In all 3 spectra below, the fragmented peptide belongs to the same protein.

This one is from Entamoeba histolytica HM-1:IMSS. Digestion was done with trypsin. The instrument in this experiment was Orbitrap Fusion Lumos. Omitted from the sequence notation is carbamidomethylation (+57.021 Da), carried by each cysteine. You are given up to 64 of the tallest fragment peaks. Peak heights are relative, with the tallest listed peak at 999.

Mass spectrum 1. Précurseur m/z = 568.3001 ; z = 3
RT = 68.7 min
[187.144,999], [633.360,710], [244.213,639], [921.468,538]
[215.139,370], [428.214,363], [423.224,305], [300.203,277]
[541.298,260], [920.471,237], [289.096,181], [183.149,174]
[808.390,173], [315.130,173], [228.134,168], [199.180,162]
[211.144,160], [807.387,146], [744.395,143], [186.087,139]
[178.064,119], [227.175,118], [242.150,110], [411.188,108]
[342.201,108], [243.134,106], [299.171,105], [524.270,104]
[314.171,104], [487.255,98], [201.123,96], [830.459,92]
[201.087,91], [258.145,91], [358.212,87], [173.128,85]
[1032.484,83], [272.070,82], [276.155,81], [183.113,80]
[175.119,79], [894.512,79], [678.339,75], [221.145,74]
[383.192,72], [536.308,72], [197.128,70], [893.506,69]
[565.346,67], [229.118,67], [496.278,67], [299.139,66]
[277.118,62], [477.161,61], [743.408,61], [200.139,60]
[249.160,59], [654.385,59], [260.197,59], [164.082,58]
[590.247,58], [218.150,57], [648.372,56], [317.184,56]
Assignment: INAELLQCQPIFEK
How sure: confident, 99%
Annotation:
276.155	y2
423.224	y3
536.308	y4
633.360	y5
317.184	y5^2+
228.134	b2
299.171	b3
428.214	b4
541.298	b5
654.385	b6
258.145	y2-18
743.408	y6-18
744.395	y6-17
1032.484	y8-17
411.188	b4-17
524.270	b5-17
200.139	a2
314.171	internal AEL
315.130	internal NAE
358.212	internal PIF
487.255	internal PIFE

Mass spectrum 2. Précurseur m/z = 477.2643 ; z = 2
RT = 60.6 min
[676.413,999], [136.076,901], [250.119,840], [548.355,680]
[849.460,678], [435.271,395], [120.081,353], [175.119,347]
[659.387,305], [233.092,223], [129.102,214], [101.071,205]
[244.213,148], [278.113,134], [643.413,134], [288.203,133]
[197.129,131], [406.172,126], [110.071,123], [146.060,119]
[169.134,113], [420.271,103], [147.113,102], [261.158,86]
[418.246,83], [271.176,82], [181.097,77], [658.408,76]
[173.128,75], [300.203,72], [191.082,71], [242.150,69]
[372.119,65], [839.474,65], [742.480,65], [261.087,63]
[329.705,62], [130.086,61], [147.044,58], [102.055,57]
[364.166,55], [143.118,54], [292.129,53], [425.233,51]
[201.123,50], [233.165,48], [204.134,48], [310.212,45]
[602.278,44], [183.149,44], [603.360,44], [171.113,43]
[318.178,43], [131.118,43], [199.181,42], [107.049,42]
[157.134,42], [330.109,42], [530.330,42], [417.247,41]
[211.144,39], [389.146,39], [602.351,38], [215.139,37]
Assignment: NYQIFLR
How sure: confident, 99%
Annotation:
175.119	y1
288.203	y2
435.271	y3
548.355	y4
676.413	y5
839.474	y6
278.113	b2
406.172	b3
271.176	y2-17
418.246	y3-17
659.387	y5-17
261.087	b2-17
389.146	b3-17
250.119	a2
233.165	internal IF-28
242.150	internal QI
261.158	internal IF
292.129	internal YQ
101.071	imm. Q
120.081	imm. F
136.076	imm. Y

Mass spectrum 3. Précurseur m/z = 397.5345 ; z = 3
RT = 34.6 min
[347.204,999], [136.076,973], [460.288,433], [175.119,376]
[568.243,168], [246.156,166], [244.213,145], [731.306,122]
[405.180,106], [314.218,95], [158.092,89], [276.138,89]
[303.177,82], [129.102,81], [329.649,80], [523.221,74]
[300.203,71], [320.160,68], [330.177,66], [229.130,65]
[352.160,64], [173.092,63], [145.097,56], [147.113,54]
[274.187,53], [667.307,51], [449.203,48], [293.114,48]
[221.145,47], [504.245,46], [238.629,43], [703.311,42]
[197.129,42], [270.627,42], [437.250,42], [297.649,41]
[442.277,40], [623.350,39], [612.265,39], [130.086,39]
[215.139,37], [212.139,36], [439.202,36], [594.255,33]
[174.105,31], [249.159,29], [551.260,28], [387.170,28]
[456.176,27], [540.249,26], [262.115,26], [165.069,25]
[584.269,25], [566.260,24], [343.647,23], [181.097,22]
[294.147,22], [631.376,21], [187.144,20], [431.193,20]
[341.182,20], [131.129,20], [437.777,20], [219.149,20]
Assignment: M[Oxidation]KEYYITAR
How sure: confident, 99%
Annotation:
175.119	y1
246.156	y2
347.204	y3
174.105	y3^2+
460.288	y4
623.350	y5
276.138	b2
405.180	b3
568.243	b4
731.306	b5
158.092	y1-17
229.130	y2-17
330.177	y3-17
442.277	y4-18
303.177	y5-18^2+
212.139	b2-64
341.182	b3-64
387.170	b3-18
504.245	b4-64
667.307	b5-64
540.249	a4
703.311	a5
145.097	internal TA-28
173.092	internal TA
187.144	internal IT-28
197.129	internal IT-18
215.139	internal IT
293.114	internal EY
456.176	internal EYY
584.269	internal KEYY
136.076	imm. Y

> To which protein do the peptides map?
60S ribosomal protein L18a (EHI_035600, C4LXZ0).

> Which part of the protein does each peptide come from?
MKEYYITAR (1-9), INAELLQCQPIFEK (50-63), NYQIFLR (70-76).

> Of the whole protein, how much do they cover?
Residues covered: 30; residues in the protein: 173; coverage: 17%.